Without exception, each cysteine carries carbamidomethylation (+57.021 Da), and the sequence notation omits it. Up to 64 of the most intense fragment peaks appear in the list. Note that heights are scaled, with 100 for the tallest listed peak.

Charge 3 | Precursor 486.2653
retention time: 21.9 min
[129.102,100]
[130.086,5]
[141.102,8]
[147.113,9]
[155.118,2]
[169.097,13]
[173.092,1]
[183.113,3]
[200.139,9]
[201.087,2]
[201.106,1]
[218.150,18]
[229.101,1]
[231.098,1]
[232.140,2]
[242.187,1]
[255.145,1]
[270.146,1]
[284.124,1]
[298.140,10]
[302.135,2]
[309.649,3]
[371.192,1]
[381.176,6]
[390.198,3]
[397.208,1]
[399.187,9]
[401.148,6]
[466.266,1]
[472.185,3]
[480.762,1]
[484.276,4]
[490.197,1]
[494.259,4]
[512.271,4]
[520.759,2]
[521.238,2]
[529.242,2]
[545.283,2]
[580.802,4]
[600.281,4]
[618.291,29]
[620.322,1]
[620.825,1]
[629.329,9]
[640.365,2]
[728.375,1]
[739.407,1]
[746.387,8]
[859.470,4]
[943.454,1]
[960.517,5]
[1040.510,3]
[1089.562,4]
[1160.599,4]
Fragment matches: y1-H2O 129.10; y1-NH3 130.09; y1 147.11; b2-NH3 183.11; b2 200.14; y2 218.15; internal AET-H2O 284.12; internal PAE 298.14; internal AET 302.14; y6^2+ 309.65; y4 390.20; internal PAET 399.19; internal PMGN[+0.9840] 401.15; internal PMGN[+0.9840]A 472.19; y9^2+ 480.76; internal PAETL 512.27; y5 521.24; y10^2+ 545.28; y11^2+ 580.80; y6 618.29; b12^2+ 620.32; b12^2+ 13C 620.83; y12^2+ 629.33; internal PAETLK 640.37; y7 746.39; y8 859.47; y9 960.52; y10 1089.56; y11 1160.60
Candidates: {"AKPAETLKPMGN[+0.9840]AK": "high"}
Mods: deamidation on N12 | Molecular formula: C63H109N17O20S | Calculated mass: 1455.7756 Da | Matched intensity: 80% | Protein: Myosin light chain kinase, smooth muscle (MYLK, Q15746) | Position in protein: 1029-1042 | Protein's organism: Homo sapiens | Order taken from the database: A1-K2, G11-N12

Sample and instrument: The sample derives from Homo sapiens. Recorded for this sample: clinical group: histologically normal; time: adult; material: urinary bladder; extract: basic reversed-phase peptide fractionation; method: basic reversed-phase fractionation, LTQ Orbitrap Elite; fraction: 23. How were the ions fragmented? By HCD.